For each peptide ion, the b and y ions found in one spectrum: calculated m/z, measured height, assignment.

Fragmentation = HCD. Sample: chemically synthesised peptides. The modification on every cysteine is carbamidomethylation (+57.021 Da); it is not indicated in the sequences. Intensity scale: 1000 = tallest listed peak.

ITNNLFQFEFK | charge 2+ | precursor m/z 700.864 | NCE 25
147.113 ... 120 "y(1)"
215.139 ... 370 "b(2)"
294.181 ... 270 "y(2)"
329.182 ... 40 "b(3)"
423.224 ... 140 "y(3)"
443.225 ... 260 "b(4)"
536.777 ... 10 "y(8)(2+)"
556.309 ... 200 "b(5)"
570.292 ... 290 "y(4)"
593.798 ... 220 "y(9)(2+)"
644.322 ... 200 "y(10)(2+)"
698.351 ... 310 "y(5)"
703.377 ... 40 "b(6)"
831.436 ... 30 "b(7)"
845.419 ... 1000 "y(6)"
958.503 ... 280 "y(7)"
978.504 ... 10 "b(8)"
1072.546 ... 240 "y(8)"
1107.547 ... 20 "b(9)"
1186.589 ... 500 "y(9)"
1254.615 ... 20 "b(10)"
1287.637 ... 180 "y(10)"

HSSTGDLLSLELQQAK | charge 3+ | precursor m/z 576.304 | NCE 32
147.113 ... 100 "y(1)"
218.150 ... 90 "y(2)"
225.098 ... 90 "b(2)"
293.117 ... 20 "b(6)(2+)"
312.130 ... 10 "b(3)"
346.208 ... 160 "y(3)"
349.659 ... 70 "b(7)(2+)"
406.201 ... 50 "b(8)(2+)"
413.178 ... 20 "b(4)"
415.243 ... 30 "y(7)(2+)"
449.717 ... 80 "b(9)(2+)"
470.199 ... 40 "b(5)"
474.267 ... 190 "y(4)"
585.226 ... 750 "b(6)"
587.351 ... 470 "y(5)"
698.310 ... 1000 "b(7)"
716.394 ... 640 "y(6)"
811.394 ... 180 "b(8)"
829.478 ... 260 "y(7)"
898.427 ... 130 "b(9)"
916.510 ... 570 "y(8)"
1029.594 ... 40 "y(9)"
1140.553 ... 50 "b(11)"

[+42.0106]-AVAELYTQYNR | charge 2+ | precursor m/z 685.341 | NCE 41
175.119 ... 380 "y(1)"
213.123 ... 1000 "b(2)"
284.160 ... 810 "b(3)"
289.162 ... 130 "y(2)"
413.203 ... 320 "b(4)"
452.225 ... 180 "y(3)"
526.287 ... 20 "b(5)"
580.284 ... 130 "y(4)"
681.331 ... 380 "y(5)"
844.395 ... 480 "y(6)"
957.479 ... 280 "y(7)"
1086.521 ... 160 "y(8)"
1157.559 ... 120 "y(9)"

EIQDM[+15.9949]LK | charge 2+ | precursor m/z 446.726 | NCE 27
147.113 ... 430 "y(1)"
243.134 ... 110 "b(2)"
260.197 ... 180 "y(2)"
325.663 ... 220 "y(5)(2+)"
382.205 ... 40 "y(6)(2+)"
407.232 ... 160 "y(3)"
522.259 ... 930 "y(4)"
650.318 ... 1000 "y(5)"
763.402 ... 50 "y(6)"

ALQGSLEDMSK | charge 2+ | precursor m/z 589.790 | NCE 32
147.113 ... 90 "y(1)"
185.128 ... 340 "b(2)"
234.145 ... 210 "y(2)"
313.187 ... 100 "b(3)"
361.673 ... 30 "y(6)(2+)"
365.185 ... 230 "y(3)"
370.208 ... 40 "b(4)"
405.189 ... 20 "y(7)(2+)"
480.212 ... 400 "y(4)"
497.729 ... 90 "y(9)(2+)"
554.271 ... 30 "y(10)(2+)"
609.255 ... 370 "y(5)"
722.339 ... 180 "y(6)"
809.371 ... 200 "y(7)"
866.392 ... 1000 "y(8)"
994.451 ... 270 "y(9)"

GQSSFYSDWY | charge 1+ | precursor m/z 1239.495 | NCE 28
186.087 ... 360 "b(2)"
273.119 ... 410 "b(3)"
360.151 ... 170 "b(4)"
368.160 ... 760 "y(2)"
483.187 ... 230 "y(3)"
507.220 ... 630 "b(5)"
570.219 ... 280 "y(4)"
670.283 ... 850 "b(6)"
733.283 ... 690 "y(5)"
757.315 ... 440 "b(7)"
872.342 ... 880 "b(8)"
880.351 ... 340 "y(6)"
967.383 ... 90 "y(7)"
1054.415 ... 60 "y(8)"
1058.421 ... 1000 "b(9)"

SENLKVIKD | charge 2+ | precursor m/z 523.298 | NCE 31
134.045 ... 80 "y(1)"
217.082 ... 700 "b(2)"
262.140 ... 1000 "y(2)"
331.125 ... 590 "b(3)"
375.224 ... 200 "y(3)"
415.261 ... 300 "y(7)(2+)"
444.209 ... 360 "b(4)"
474.292 ... 240 "y(4)"
479.782 ... 120 "y(8)(2+)"
572.304 ... 120 "b(5)"
602.387 ... 420 "y(5)"
671.372 ... 810 "b(6)"
715.471 ... 250 "y(6)"
784.456 ... 860 "b(7)"
829.514 ... 550 "y(7)"

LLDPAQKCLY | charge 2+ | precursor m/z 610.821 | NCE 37
182.081 ... 560 "y(1)"
227.175 ... 1000 "b(2)"
295.165 ... 130 "y(2)"
342.202 ... 520 "b(3)"
439.255 ... 30 "b(4)"
440.223 ... 380 "y(7)(2+)"
455.196 ... 170 "y(3)"
463.742 ... 20 "b(8)(2+)"
510.292 ... 70 "b(5)"
583.291 ... 680 "y(4)"
638.351 ... 90 "b(6)"
711.349 ... 180 "y(5)"
766.446 ... 30 "b(7)"
782.387 ... 200 "y(6)"
879.439 ... 590 "y(7)"
926.476 ... 150 "b(8)"
994.466 ... 70 "y(8)"
1039.560 ... 20 "b(9)"

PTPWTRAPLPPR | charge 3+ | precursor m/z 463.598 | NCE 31
175.119 ... 30 "y(1)"
199.108 ... 90 "b(2)"
369.224 ... 50 "y(3)"
454.277 ... 70 "y(8)(2+)"
547.317 ... 180 "y(9)(2+)"
579.361 ... 30 "y(5)"
595.843 ... 1000 "y(10)(2+)"
646.367 ... 150 "y(11)(2+)"
650.398 ... 30 "y(6)"

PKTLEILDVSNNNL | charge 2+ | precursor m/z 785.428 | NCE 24
246.145 ... 167 "y(2)"
360.188 ... 167 "y(3)"
561.263 ... 500 "y(5)"
569.329 ... 333 "b(5)"
660.331 ... 333 "y(6)"
662.859 ... 333 "b(12)(2+)"
682.413 ... 667 "b(6)"
719.880 ... 1000 "b(13)(2+)"
775.358 ... 333 "y(7)"
795.497 ... 833 "b(7)"
888.442 ... 167 "y(8)"
910.524 ... 500 "b(8)"
1009.593 ... 1000 "b(9)"
1096.625 ... 167 "b(10)"
1210.668 ... 167 "b(11)"
1324.711 ... 167 "b(12)"